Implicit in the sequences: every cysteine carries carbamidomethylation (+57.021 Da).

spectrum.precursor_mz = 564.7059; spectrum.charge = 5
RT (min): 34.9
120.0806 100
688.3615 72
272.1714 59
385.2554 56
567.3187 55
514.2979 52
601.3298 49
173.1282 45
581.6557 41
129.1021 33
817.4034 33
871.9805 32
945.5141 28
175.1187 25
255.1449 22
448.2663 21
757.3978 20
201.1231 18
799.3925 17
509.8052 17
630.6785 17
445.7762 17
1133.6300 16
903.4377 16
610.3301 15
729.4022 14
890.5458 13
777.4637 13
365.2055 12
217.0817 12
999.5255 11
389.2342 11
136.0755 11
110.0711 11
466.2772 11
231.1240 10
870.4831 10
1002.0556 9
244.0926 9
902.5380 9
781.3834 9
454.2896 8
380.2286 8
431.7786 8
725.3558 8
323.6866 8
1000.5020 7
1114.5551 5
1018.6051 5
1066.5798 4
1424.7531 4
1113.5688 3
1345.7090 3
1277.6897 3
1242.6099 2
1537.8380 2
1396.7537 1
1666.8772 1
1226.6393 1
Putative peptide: TVKHPTLLQDPDLRQFLESSELPR (confidence 99%)
Modifications: none
Elemental formula: C125H203N35O39
Calculated monoisotopic mass: 2818.4977 Da
Precursor error: -1.6 ppm
Cleavages seen: 16 of 23
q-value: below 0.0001
Protein match: Sorting nexin-2 (SNX2, O60749)
Protein positions: 246-269
Protein's organism: Homo sapiens
Neutral mass: 2818.493 Da
Order not fixed by the main ion series: T1-V2, K3-H4, P5-L7, P11-D12, L13-Q15
Fragment ions:
imm F	120.0806
y6	688.3615
y2	272.1714
y3	385.2554
b10^2+	567.3187
y4	514.2979
y5	601.3298
a2	173.1282
b15^3+	581.6557
y7	817.4034
b15^2+	871.9805
b16^2+	945.5141
y1	175.1187
y2-NH3	255.1449
b4-H2O	448.2663
internal PDLRQF	757.3978
b2	201.1231
y7-H2O	799.3925
b9^2+	509.8052
b16^3+	630.6785
b8^2+	445.7762
b10	1133.6300
internal PDLRQ	610.3301
b8	890.5458
b7	777.4637
internal ES	217.0817
b7^2+	389.2342
imm H	110.0711
b4	466.2772
b17^2+	1002.0556
internal QD	244.0926
b7-H2O^2+	380.2286
b6-H2O^2+	323.6866
b9	1018.6051
b18^2+	1066.5798
b12	1345.7090

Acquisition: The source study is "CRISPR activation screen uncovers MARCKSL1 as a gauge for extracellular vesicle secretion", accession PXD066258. Organism of origin: Homo sapiens. The proteins had been digested by trypsin. Ion dissociation was performed by HCD.